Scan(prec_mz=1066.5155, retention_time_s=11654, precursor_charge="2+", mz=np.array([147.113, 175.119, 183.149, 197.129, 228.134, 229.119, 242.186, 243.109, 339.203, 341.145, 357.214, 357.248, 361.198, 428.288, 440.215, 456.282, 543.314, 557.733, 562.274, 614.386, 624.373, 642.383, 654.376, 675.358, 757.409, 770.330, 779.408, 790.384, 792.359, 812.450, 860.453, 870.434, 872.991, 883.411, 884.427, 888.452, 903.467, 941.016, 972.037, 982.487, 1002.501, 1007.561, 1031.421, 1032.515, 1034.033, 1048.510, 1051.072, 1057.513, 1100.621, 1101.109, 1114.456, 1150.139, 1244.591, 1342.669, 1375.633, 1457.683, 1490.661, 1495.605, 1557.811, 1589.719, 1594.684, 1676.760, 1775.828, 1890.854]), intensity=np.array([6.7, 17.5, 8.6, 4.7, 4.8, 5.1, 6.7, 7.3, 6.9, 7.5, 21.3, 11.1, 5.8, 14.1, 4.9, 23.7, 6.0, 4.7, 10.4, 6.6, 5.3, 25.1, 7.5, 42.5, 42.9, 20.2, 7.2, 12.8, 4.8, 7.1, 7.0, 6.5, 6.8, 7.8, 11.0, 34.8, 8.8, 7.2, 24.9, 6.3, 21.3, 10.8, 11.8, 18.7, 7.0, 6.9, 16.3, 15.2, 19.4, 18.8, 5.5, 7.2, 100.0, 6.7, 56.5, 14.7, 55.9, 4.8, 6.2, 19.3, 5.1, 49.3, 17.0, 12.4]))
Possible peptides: {"KLDVSVDMPDELDLSNWR": "99%"}
Modified residues: none
Molecular formula: C92H146N24O32S
Explained intensity: 68%
Peak labels: 175.119 -> y1; 229.119 -> int(LD); 242.186 -> b2; 339.203 -> b3-H2O; 357.214 -> b3; 361.198 -> y2; 428.288 -> a4; 456.282 -> b4; 543.314 -> b5; 562.274 -> y4; 614.386 -> a6; 624.373 -> b6-H2O; 642.383 -> b6; 675.358 -> y5; 757.409 -> b7; 790.384 -> y6; 860.453 -> a8; 870.434 -> b8-H2O; 888.452 -> b8; 903.467 -> y7; 1032.515 -> y8; 1057.513 -> prec-H2O^2; 1244.591 -> y10; 1342.669 -> b12; 1375.633 -> y11; 1457.683 -> b13; 1490.661 -> y12; 1589.719 -> y13; 1676.760 -> y14; 1775.828 -> y15; 1890.854 -> y16

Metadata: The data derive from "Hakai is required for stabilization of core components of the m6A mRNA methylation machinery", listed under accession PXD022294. Sample from Drosophila melanogaster. Experimental condition: strain: S2R+; material: cells; genotype: control knockdown (lacZ dsRNA). The protein sample was treated with trypsin for digestion. Fragment spectra were generated by HCD and measured on Q Exactive Plus.